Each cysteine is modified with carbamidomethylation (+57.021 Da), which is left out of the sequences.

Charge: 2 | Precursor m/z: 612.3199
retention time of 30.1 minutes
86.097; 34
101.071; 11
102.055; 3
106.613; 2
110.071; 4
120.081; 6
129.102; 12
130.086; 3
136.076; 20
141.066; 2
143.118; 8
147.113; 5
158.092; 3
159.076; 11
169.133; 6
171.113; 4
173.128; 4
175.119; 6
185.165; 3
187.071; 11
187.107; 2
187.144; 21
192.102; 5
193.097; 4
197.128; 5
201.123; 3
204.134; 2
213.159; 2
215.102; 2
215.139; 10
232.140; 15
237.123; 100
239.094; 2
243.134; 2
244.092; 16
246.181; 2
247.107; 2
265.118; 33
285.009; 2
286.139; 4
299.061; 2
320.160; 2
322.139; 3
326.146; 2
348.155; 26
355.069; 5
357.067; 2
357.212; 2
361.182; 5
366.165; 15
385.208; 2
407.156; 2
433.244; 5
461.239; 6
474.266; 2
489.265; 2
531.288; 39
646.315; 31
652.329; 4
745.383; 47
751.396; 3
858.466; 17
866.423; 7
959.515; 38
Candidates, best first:
- TYTIVDGIEGR	confident, 99%
Mods: none
Chemical formula: C53H86N14O19
Monoisotopic mass: 1222.6194 Da
Backbone bonds with an ion: 9 of 10
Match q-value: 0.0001
Measured neutral mass: 1222.625 Da
Fragment ions: 237.12 (a2) | 745.38 (y7) | 531.29 (y5) | 959.52 (y9) | 86.10 (immonium L/I) | 265.12 (b2) | 646.32 (y6) | 348.16 (b3-H2O) | 187.14 (int. TI-CO) | 136.08 (immonium Y) | 858.47 (y8) | 232.14 (y2) | 366.17 (b3) | 215.14 (int. TI) | 143.12 (int. GI-CO) | 461.24 (b4-H2O) | 175.12 (y1) | 197.13 (int. TI-H2O) | 361.18 (y3) | 286.14 (int. DGI) | 171.11 (int. GI) | 102.06 (immonium E) | 158.09 (y1-NH3) | 185.17 (int. IV-CO) | 187.11 (int. VD-CO) | 474.27 (y4) | 213.16 (int. IV) | 215.10 (int. VD) | 243.13 (int. IE) | 247.11 (b2-H2O) | 385.21 (int. IVDG)
Apparently also in the isolation window: DAGLDVYDQVK, 2+, precursor 611.80. Ions: 147.11 (y1) | 187.07 (b2) | 244.09 (b3) | 246.18 (y2) | 489.27 (y4) | 652.33 (y5) | 751.40 (y6) | 866.42 (y7)

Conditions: Organism of origin: Roseburia intestinalis L1-82. The proteins were cleaved with trypsin. MS instrument: Q Exactive | fragmentation: HCD.